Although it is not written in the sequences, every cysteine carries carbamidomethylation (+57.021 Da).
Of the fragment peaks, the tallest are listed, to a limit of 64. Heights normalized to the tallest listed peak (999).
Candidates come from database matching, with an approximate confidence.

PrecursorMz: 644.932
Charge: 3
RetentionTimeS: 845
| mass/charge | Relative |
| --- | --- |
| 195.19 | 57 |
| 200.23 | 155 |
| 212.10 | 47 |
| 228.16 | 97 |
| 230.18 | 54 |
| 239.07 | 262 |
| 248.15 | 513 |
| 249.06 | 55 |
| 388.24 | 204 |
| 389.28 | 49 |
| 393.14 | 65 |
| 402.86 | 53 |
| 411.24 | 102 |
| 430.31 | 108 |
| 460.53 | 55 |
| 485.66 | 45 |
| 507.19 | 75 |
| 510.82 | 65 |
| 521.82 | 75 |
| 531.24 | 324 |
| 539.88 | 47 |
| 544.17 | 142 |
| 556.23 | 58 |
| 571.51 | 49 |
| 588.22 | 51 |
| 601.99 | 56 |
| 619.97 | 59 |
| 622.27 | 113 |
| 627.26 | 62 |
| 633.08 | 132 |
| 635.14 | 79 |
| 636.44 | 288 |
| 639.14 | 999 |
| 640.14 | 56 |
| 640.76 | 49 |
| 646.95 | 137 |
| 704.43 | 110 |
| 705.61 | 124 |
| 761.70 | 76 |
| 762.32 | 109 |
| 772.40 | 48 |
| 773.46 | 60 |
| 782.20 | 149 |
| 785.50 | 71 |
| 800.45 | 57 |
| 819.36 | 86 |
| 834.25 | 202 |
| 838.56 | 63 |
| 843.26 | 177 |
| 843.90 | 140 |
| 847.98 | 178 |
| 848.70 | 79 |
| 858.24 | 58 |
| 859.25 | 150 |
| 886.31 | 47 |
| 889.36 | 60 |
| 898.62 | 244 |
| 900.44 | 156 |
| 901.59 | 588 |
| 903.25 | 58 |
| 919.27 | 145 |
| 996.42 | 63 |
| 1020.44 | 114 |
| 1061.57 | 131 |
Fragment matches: 639.14 = precursor-H2O^3 | 248.15 = y2 | 239.07 = b2 | 898.62 = y17^2 | 834.25 = b16-H2O^2 | 847.98 = y16^2 | 843.26 = b16^2 | 782.20 = y7 | 919.27 = y8 | 1020.44 = y9 | 622.27 = y6 | 411.24 = b4 | 819.36 = y15^2 | 761.70 = y14^2 | 507.19 = y5 | 510.82 = y9^2 | 393.14 = b4-H2O | 996.42 = b10-H2O | 889.36 = y17-H2O^2 | 230.18 = y2-H2O
ID: HTGN[Deamidated]GATCLTHCDGSDTK (confidence 95%)
Elemental formula: C74H117N25O32S2; Matched intensity: 45%; Bonds covered: 10 of 17; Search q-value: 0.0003; Source protein: Protein N-terminal asparagine amidohydrolase (Ntan1, Q64311); Protein positions: 82-99; Organism: Mus musculus; Residues whose order the peaks leave open: G5-L9, G14-D16, T17-K18

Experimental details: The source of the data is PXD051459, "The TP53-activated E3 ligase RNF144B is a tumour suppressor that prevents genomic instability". The sample under study is from Mus musculus. Experimental condition: material: oncogene-expressing (E1A, HRas G12V) mouse embryonic fibroblasts; genotype: control shRNA (Renilla); medium: DMEM with 10% FBS. The proteins were cleaved with trypsin. Mass spectrometer: Orbitrap Eclipse. Fragmentation method: HCD. MS2 resolution: low (0.5 m/z tolerance).